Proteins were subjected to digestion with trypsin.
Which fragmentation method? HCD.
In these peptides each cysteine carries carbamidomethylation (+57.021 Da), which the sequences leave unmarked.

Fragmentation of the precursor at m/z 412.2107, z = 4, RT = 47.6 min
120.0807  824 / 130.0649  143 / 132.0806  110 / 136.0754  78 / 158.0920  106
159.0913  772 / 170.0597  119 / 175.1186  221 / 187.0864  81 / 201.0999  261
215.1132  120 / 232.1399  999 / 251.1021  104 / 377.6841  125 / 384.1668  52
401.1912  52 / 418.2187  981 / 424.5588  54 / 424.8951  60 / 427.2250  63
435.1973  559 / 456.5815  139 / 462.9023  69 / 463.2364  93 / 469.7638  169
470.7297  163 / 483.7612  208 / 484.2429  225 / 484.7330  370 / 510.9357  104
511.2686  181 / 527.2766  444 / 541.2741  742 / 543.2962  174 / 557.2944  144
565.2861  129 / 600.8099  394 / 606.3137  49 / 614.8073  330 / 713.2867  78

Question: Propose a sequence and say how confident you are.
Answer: DYRYDRVLFWGR [99%]

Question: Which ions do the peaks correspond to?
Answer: Imm-F (120.0807); Imm-Y (136.0754); y1-NH3 (158.0920); Imm-W (159.0913); y1 (175.1186); y3-NH3++ (201.0999); y2-NH3 (215.1132); y2 (232.1399); a2 (251.1021); y3-NH3 (401.1912); y3 (418.2187); b3 (435.1973); y10+++ (456.5815); b7++ (484.7330); y11+++ (510.9357); y11+++ isotope (511.2686); b8++ (541.2741); y4 (565.2861); y9++ (606.3137); b9++ (614.8073); b5 (713.2867)

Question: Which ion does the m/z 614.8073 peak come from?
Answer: m/z 614.8073 is identified as b9++, representing the first 9 residues (DYRYDRVLF), charge 2+.

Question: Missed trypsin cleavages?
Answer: The enzyme failed to cut after R3 and R6, giving a count of 2.